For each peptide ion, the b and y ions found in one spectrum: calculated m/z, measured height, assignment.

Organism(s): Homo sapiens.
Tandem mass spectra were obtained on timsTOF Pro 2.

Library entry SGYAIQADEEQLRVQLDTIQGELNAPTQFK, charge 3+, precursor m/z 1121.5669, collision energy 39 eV
> x=294.181 y=0.911 y2
> x=308.124 y=0.674 b3
> x=492.245 y=0.808 b5
> x=523.287 y=0.652 y4
> x=620.304 y=0.674 b6
> x=620.340 y=1.000 y5
> x=691.341 y=0.859 b7
> x=691.377 y=0.481 y6
> x=805.420 y=0.089 y7
> x=806.368 y=0.719 b8
> x=901.968 y=0.607 y16(2+)
> x=935.411 y=0.393 b9
> x=1009.495 y=0.933 b18(2+)
> x=1029.553 y=0.896 y18(2+)
> x=1047.547 y=0.541 y9
> x=1066.037 y=0.682 b19(2+)
> x=1104.568 y=0.474 y10
> x=1130.066 y=0.948 b20(2+)
> x=1158.577 y=0.393 b21(2+)
> x=1214.645 y=0.830 y21(2+)
> x=1223.098 y=0.481 b22(2+)
> x=1232.627 y=0.341 y11
> x=1279.167 y=0.511 y22(2+)
> x=1279.640 y=0.682 b23(2+)
> x=1372.180 y=1.000 b25(2+)
> x=1372.198 y=0.563 y24(2+)
> x=1420.707 y=0.244 b26(2+)
> x=1436.228 y=0.726 y25(2+)
> x=1535.260 y=0.800 b28(2+)
> x=1560.765 y=0.067 b14

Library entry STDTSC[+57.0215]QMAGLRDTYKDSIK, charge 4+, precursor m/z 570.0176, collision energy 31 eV
> x=405.162 y=1.000 b4
> x=462.256 y=0.492 y4
> x=563.299 y=0.879 y9(2+)
> x=590.351 y=0.702 y5
> x=619.841 y=0.621 y10(2+)
> x=648.351 y=0.871 y11(2+)
> x=683.870 y=0.976 y12(2+)
> x=712.301 y=0.379 b13(2+)
> x=749.390 y=1.000 y13(2+)
> x=813.419 y=0.557 y14(2+)
> x=893.435 y=0.605 y15(2+)
> x=936.951 y=0.847 y16(2+)

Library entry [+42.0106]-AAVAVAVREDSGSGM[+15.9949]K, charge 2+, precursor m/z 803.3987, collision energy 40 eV
> x=351.170 y=1.000 y3
> x=355.198 y=0.840 b4
> x=438.202 y=0.412 y4
> x=454.266 y=0.571 b5
> x=582.255 y=0.571 y6
> x=780.473 y=0.613 b8
> x=909.515 y=0.588 b9
> x=1251.600 y=0.613 y12
> x=1312.649 y=0.277 b14
> x=1322.637 y=0.252 y13
> x=1459.685 y=0.496 b15